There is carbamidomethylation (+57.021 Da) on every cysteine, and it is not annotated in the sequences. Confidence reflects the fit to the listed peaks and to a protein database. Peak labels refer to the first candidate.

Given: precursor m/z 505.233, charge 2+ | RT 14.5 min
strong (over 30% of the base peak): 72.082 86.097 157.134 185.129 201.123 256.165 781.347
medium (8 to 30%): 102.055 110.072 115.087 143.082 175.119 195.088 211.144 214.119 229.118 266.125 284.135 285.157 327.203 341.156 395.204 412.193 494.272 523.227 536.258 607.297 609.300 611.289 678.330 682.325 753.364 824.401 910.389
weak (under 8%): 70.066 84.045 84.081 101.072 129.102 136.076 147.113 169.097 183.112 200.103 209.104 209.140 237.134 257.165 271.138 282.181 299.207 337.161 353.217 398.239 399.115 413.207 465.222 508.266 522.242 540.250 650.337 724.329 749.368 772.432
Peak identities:
y1	175.119
y3	395.204
y4	494.272
y5	609.300
y6	724.329
y7	781.347
y8	910.389
b2	229.118
a2	201.123
Imm-V	72.082
Imm-E-H2O	84.045
Imm-E	102.055
Imm-Y	136.076
Match: VEGN[Deamidated]DVGYR (confidence 99%)
Monoisotopic mass: 1008.4512 Da
Organism: Myxococcus xanthus
Measured neutral mass: 1008.451 Da
Order not shown by the fragments: G7-Y8

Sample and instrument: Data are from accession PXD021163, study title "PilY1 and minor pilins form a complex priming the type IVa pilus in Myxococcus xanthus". The biological material was derived from Myxococcus xanthus DK 1622. The sample: strain: DK1622 derivative. Protease used: trypsin. Data acquired on Q Exactive.